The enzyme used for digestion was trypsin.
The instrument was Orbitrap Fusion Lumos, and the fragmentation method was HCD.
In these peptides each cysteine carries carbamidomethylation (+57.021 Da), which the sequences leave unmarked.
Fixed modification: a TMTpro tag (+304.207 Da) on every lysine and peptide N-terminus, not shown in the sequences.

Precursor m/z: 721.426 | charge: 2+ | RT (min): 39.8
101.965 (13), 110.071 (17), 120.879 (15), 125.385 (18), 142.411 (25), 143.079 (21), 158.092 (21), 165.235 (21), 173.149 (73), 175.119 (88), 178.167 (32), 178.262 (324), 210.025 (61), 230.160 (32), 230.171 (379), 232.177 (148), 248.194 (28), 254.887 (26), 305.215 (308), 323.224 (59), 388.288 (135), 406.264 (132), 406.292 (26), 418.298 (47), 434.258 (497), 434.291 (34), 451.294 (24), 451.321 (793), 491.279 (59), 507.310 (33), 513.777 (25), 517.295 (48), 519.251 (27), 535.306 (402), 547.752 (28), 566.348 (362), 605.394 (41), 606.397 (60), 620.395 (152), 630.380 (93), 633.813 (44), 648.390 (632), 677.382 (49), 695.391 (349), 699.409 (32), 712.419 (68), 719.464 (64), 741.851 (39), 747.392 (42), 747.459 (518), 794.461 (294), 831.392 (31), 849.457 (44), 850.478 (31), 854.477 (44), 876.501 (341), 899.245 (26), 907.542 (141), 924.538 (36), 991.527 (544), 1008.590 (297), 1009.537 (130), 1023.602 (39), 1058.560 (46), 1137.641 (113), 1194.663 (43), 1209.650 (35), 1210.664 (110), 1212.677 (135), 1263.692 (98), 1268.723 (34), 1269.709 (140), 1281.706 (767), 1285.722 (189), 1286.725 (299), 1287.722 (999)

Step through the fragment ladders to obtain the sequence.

Precursor: m/z 721.426; charge: 2+; neutral mass: 1440.837 Da.

y ladder, read from the C-terminal end, beginning with water plus a proton (19.018):
y1 451.321: +432.303 = K(+304.21)
y2 566.348: +115.027 = D
y3 695.391: +129.043 = E
y4 794.461: +99.070 = V
y5 907.542: +113.081 = L/I
y6 1008.590: +101.048 = T
How far from the last y ion to MH+? 433.25 = E with the terminal +304.21

b ladder (N-terminus first), start = proton (1.007):
b1 434.258: +433.251 = E with the terminal +304.21
b2 535.306: +101.048 = T
b3 648.390: +113.084 = L/I
b4 747.459: +99.069 = V
b5 876.501: +129.042 = E
b6 991.527: +115.026 = D
From the last b ion up to MH+ less water: 432.31 = K(+304.21)

ETLVEDK is the matched peptide, and its calculated mass is 1440.832 Da. The masses do not tell L from I, so that choice is not read from the ladders.

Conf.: high
Matched peaks: 305.22 [cleaved tag], 406.26 [a1], 434.26 [b1], 434.29 [y1-NH3], 451.32 [y1], 507.31 [a2], 517.30 [b2-H2O], 535.31 [b2], 566.35 [y2], 620.40 [a3], 630.38 [b3-H2O], 648.39 [b3], 677.38 [y3-H2O], 695.39 [y3], 712.42 [precursor-H2O^2+], 719.46 [a4], 747.46 [b4], 794.46 [y4], 876.50 [b5], 907.54 [y5], 991.53 [b6], 1008.59 [y6]